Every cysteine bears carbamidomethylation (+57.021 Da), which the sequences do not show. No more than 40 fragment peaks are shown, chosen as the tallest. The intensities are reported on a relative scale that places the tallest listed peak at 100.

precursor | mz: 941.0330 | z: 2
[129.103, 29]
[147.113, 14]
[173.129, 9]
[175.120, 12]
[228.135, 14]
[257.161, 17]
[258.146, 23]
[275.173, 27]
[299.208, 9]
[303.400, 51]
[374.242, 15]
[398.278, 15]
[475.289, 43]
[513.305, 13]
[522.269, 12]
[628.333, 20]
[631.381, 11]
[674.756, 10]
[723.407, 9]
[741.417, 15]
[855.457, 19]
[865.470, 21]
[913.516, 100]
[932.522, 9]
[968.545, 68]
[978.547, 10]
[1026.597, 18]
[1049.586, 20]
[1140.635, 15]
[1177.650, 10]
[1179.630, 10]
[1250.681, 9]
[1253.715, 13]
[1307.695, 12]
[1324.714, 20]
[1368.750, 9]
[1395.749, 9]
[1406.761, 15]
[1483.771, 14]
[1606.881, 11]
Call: KGLVDDLNLPNAGVTVQK (confident)
Elemental formula: C82H141N23O27
Mass error: +7.8 ppm
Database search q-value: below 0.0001
Protein match: Thioredoxin reductase 1, mitochondrial (Trxr1, P91938)
Position in protein: 393-410
Organism: Drosophila melanogaster
Order not fixed by the main ion series: K1-L3, P10-N11
Peaks accounted for:
y1 +K	147.11
y2 +Q	275.17
y3 +V	374.24
y4 +T	475.29
y6 +GV	631.38
y9 +PNA	913.52
y10 +L	1026.60
y11 +N	1140.64
y12 +L	1253.72
y13 +D	1368.75
y14 +D	1483.77
b3 +KGL	299.21
b4 +V	398.28
b5 +D	513.31
b6 +D	628.33
b7 +L	741.42
b8 +N	855.46
b9 +L	968.55
b11 +PN	1179.63
b12 +A	1250.68
b13 +G	1307.70
b14 +V	1406.76
b16 +TV	1606.88
y1-H2O	129.10
y2-H2O	257.16
y2-NH3	258.15
b7-H2O	723.41
parent-NH3++	932.52
internal LN	228.14

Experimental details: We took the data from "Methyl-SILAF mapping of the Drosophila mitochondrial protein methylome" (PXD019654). The sample was taken from Drosophila melanogaster. Larvae grown on holidic food with light or isotope-labelled serine; total larval proteins reduced, alkylated, trypsin-digested, desalted on C18; LC-MS/MS on Q Exactive HF. Enzyme used for proteolysis: trypsin. The fragmentation method was HCD.